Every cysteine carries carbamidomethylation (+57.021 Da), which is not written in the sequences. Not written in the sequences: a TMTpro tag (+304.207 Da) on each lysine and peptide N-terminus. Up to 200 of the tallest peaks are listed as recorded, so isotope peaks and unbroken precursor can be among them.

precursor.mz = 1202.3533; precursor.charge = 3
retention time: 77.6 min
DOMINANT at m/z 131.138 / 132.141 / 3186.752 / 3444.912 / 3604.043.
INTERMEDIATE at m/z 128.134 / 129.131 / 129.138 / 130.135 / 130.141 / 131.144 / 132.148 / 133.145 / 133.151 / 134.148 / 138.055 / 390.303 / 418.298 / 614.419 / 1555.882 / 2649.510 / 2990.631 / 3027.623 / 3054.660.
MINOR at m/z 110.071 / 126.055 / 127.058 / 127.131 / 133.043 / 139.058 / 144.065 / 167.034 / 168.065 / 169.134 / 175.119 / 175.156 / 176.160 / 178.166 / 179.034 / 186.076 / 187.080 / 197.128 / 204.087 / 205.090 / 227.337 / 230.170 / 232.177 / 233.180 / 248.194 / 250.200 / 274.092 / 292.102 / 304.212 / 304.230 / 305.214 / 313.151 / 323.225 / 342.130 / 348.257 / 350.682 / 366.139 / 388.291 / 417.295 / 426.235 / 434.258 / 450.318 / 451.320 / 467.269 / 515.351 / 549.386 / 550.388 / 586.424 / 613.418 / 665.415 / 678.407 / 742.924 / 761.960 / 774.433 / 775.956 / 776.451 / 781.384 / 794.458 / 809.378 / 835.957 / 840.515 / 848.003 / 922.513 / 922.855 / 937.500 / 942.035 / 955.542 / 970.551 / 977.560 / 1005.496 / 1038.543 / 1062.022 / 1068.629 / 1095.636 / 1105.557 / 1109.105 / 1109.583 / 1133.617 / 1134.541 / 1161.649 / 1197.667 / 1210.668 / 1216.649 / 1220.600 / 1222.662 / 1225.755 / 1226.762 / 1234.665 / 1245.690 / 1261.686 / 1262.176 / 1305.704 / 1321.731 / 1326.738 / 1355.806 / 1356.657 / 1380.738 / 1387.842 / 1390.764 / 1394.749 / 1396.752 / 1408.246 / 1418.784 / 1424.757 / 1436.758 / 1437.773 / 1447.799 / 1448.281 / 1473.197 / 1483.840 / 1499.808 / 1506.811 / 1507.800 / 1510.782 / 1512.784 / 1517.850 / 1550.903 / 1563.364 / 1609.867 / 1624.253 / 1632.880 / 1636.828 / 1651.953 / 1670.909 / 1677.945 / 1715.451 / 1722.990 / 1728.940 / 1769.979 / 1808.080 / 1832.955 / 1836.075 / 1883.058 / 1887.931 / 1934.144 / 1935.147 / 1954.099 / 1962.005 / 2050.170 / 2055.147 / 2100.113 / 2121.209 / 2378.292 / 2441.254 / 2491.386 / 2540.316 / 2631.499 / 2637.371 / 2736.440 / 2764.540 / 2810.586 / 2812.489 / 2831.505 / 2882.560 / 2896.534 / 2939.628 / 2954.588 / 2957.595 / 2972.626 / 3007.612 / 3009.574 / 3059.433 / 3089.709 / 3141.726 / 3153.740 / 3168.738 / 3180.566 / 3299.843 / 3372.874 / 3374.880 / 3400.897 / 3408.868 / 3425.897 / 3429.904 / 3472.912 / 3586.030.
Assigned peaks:
ion	m/z
y1 +K	451.32
y2 +V	550.39
y3 +D	665.42
y4 +E	794.46
y5 +K	1226.76
y6 +E	1355.81
y6²⁺	678.41
y7²⁺ +E	742.92
y8 +A	1555.88
y9 +D	1670.91
y9²⁺	835.96
y10 +V	1769.98
y11 +L	1883.06
y11²⁺	942.04
y12 +A	1954.10
y12²⁺	977.56
y13 +T	2055.15
y17²⁺	1447.80
b1 +I	418.30
b2 +P	515.35
b3 +V	614.42
b5 +PE	840.52
b6 +D	955.54
b7 +K	1387.84
b8 +Y	1550.90
b8²⁺	775.96
b9 +T	1651.95
b10 +A	1722.99
b11 +L	1836.08
b13 +VD	2050.17
b14 +A	2121.21
y4-H2O	776.45
a1	390.30
a3	586.42
a11	1808.08
internal-PED	342.13
internal-PEDK	774.43
internal-PEDKY	937.50
internal-PVPEDK	970.55
internal-PEDKYT	1038.54
tag ion	305.21
reporter	127.13
reporter	128.13
reporter	129.13
reporter	129.14
reporter	130.14
reporter	130.14
reporter	131.14
reporter	131.14
reporter	132.14
reporter	132.15
reporter	133.15
reporter	133.15
reporter	134.15
Best candidate: IPVPEDKYTALVDAEEKEDVK (99%)
PTMs: only the fixed ones | Formula: C138[13C]28H270N28[15N]8O50 | Calculated monoisotopic mass: 3604.0394 Da | Mass error: -0.4 ppm | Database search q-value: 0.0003 | Protein: ATP synthase peripheral stalk subunit d, mitochondrial (Atp5pd, P31399) | Location: 79-99 | Species: Rattus norvegicus | Neutral mass: 3604.038 Da

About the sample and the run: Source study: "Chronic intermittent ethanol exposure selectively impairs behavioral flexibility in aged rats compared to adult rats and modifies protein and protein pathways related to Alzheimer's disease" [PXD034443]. This sample is of Rattus norvegicus origin. Conditions of this sample: material: hippocampus; time: aged (70 weeks old at start); tmt mix: ethanol gavage and water gavage rats; fraction: 2. Proteins were cut into peptides with trypsin. Spectrometer: Q Exactive HF.